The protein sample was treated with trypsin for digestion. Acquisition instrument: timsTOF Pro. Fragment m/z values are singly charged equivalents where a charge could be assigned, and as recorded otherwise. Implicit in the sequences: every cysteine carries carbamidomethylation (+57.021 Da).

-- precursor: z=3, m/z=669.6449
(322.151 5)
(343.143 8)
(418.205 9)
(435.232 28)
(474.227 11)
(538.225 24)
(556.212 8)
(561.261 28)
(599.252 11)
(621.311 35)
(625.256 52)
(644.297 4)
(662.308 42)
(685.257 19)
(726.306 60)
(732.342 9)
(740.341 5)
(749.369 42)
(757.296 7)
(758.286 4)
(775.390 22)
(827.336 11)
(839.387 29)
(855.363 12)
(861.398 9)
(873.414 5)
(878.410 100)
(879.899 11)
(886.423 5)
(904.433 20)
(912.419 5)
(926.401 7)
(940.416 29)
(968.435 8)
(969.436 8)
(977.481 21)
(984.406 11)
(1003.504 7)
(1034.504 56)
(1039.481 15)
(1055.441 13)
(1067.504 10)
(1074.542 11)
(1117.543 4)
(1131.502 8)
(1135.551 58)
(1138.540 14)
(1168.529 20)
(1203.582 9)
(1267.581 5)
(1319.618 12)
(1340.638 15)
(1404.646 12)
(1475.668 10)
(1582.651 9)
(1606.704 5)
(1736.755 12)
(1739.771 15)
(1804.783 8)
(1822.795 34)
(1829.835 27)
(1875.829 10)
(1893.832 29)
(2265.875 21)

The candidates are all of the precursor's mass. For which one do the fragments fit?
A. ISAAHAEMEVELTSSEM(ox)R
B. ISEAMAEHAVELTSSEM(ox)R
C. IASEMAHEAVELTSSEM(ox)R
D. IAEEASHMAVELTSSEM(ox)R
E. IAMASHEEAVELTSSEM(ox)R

C, peptide IASEMAHEAVELTSSEM(ox)R. Matching the b and y ions to the spectrum gives 11 for A, 15 for B, 18 for C, 13 for D and 15 for E.

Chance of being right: 0.99
Fragment matches: y2 at 322.15, y4-CH4SO at 474.23, y4 at 538.23, y10-NH3++ at 561.26, y5 at 625.26, y6-CH4SO at 662.31, y6 at 726.31, b7 at 740.34, y7-CH4SO at 775.39, y7 at 839.39, y8-CH4SO at 904.43, a9 at 912.42, b9 at 940.42, y8 at 968.44, y8 M+1 at 969.44, y9-CH4SO at 1003.50, b10 at 1039.48, y9 at 1067.50, y10-CH4SO at 1074.54, y10 at 1138.54, b11 at 1168.53, y11-CH4SO at 1203.58, y11 at 1267.58, y12-CH4SO at 1340.64, y12 at 1404.65, y13 at 1475.67, y14 at 1606.70, y16-H2O at 1804.78, y16 at 1822.80, y17-CH4SO at 1829.84, y17-H2O at 1875.83, y17 at 1893.83